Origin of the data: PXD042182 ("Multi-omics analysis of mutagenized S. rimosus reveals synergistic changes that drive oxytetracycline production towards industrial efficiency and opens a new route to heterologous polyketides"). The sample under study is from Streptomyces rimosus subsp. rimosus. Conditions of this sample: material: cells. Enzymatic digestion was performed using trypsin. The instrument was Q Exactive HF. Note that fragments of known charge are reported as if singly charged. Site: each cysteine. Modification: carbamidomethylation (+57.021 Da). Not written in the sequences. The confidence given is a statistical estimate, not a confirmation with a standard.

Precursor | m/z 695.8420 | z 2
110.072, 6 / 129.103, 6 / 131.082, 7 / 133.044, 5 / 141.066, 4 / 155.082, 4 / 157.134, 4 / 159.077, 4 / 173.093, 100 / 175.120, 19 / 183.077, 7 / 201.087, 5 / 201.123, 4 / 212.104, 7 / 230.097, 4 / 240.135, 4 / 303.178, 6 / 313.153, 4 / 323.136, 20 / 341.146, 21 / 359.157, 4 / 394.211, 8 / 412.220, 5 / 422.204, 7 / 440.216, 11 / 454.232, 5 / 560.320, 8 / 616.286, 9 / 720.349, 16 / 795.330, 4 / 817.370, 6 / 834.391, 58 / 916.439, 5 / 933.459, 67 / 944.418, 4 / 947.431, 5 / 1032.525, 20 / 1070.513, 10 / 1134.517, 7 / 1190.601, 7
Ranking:
1) EAGTVVNCSGLGAR | very strong, 99%
Modified residues: only the fixed ones
Taxon: Streptomyces rimosus
Stretches of unproven order: E1-A2, G3-T4, S9-L11, G12-A13
Peak annotations:
ion	m/z
y1 +R	175.120
y3 +GA	303.178
y6 +SGL	560.320
y7 +C	720.349
y8 +N	834.391
y9 +V	933.459
y10 +V	1032.525
y12 +GT	1190.601
b2 +EA	201.087
b4 +GT	359.157
y8-17	817.370
y9-17	916.439
b2-18	183.077
b4-18	341.146
b5-18	440.216
a2	173.093
int. GT-28	131.082
int. GT-18	141.066
int. GT	159.077
int. TV	201.123
imm. C(cam)	133.044